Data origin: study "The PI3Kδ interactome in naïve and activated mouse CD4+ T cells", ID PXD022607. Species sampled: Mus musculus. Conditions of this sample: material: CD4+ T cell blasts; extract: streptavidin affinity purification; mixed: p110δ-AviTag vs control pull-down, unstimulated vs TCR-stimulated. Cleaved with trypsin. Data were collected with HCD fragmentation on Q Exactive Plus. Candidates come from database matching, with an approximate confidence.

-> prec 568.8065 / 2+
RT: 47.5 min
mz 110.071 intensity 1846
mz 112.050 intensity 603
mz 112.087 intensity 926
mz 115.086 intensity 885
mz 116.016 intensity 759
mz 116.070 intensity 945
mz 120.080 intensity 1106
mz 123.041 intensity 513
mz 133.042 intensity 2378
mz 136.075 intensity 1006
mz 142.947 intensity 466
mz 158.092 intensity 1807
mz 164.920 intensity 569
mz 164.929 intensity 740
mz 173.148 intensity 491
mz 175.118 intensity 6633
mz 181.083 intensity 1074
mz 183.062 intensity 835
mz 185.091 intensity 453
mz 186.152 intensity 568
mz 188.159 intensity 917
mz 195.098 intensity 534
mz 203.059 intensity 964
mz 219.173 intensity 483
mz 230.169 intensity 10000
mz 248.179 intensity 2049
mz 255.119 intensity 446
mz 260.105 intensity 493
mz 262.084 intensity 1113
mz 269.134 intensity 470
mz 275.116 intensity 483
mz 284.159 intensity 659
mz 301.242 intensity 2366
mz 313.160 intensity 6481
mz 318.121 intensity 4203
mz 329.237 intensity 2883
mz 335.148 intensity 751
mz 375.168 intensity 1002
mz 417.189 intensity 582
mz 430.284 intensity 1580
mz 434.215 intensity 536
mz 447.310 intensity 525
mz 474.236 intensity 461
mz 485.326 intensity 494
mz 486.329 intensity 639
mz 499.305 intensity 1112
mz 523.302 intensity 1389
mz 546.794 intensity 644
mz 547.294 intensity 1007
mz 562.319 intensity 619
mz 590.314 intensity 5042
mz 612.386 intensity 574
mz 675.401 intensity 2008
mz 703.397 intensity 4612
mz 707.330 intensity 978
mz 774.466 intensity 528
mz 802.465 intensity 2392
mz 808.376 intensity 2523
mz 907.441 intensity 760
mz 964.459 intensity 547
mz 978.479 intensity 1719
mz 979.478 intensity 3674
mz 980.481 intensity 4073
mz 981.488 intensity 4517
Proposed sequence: [+229.1629]-VTC[+57.0215]LVC[+57.0215]R
Certainty: 99%
Next best: none
Mods: a TMT 6/10/11-plex tag on the N-terminus, carbamidomethylation on C3 and carbamidomethylation on C6; Chemical formula: C44[13C]4H86N13[15N]O13S2; Calculated monoisotopic mass: 1135.6045 Da; Matched intensity: 53%; Backbone bonds with an ion: 6 of 6; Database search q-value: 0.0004; Protein's organism: Mus musculus; Precursor neutral mass: 1135.598 Da; Stretches of unproven order: none
Annotated peaks: y1 +R at 175.12, y2 +C[+57.0215] at 335.15, y3 +V at 434.22, y4 +L at 547.29, y5 +C[+57.0215] at 707.33, y6 +T at 808.38, b1 +[+229.1629]-V at 329.24, b2 +T at 430.28, b3 +C[+57.0215] at 590.31, b4 +L at 703.40, b5 +V at 802.47, y1-NH3 at 158.09, y2-NH3 at 318.12, y3-NH3 at 417.19, a1 at 301.24, a3 at 562.32, a4 at 675.40, a5 at 774.47, int. TC[+57.0215]L at 375.17, int. TC[+57.0215]LV at 474.24, immonium R-NH3 at 112.09, immonium C(cam) at 133.04, tag ion at 230.17